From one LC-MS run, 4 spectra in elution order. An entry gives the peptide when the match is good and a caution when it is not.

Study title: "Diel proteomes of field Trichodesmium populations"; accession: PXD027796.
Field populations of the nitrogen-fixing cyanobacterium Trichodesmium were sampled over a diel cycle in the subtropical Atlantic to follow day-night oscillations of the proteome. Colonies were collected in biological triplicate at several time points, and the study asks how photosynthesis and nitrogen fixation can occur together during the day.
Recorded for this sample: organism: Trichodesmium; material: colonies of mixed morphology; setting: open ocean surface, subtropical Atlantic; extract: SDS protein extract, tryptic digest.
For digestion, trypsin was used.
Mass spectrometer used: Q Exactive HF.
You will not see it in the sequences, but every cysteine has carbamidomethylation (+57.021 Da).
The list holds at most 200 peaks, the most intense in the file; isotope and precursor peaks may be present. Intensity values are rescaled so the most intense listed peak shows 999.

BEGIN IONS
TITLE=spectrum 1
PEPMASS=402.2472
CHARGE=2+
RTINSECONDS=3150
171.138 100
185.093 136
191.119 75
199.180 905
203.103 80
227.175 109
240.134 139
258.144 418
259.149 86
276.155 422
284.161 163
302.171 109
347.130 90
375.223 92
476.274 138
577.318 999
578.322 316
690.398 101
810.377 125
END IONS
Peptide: not identified
Neutral mass: 802.480 Da

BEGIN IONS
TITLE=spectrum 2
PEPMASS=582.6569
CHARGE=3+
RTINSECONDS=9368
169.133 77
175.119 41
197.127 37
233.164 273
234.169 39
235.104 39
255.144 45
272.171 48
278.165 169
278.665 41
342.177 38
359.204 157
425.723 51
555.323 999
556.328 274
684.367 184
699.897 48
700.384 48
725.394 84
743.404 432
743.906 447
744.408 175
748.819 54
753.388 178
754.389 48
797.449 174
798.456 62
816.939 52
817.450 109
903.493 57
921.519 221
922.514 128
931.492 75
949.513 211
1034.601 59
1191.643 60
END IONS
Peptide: none found
Neutral mass: 1744.949 Da

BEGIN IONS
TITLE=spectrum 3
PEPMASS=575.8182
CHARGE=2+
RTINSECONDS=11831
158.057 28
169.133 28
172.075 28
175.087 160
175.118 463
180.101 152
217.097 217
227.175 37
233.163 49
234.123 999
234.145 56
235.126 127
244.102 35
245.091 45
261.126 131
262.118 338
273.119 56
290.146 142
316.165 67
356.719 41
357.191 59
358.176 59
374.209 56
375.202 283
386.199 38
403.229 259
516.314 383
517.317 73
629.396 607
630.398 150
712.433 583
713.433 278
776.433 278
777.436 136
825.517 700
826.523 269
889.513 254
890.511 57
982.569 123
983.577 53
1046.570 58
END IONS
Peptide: unassigned
Neutral mass: 1149.622 Da

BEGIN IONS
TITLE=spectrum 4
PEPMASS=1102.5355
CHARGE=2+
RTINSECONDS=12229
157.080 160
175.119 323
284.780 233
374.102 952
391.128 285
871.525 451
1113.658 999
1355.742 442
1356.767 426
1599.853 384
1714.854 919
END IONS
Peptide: QDM[Oxidation]VDDEELLELVELE[Methyl]VR (confidence 0.20); QDM[Oxidation]VDDEELLELVE[Methyl]LEVR (confidence 0.20); something unlisted (confidence 0.60)
Too few site-determining ions to place the modification firmly.
Neutral mass: 2203.056 Da
What each peak is for the leading candidate:
y1: 175.119
y7: 871.525
y9: 1113.658
y13: 1599.853
b3: 391.128
b3-NH3: 374.102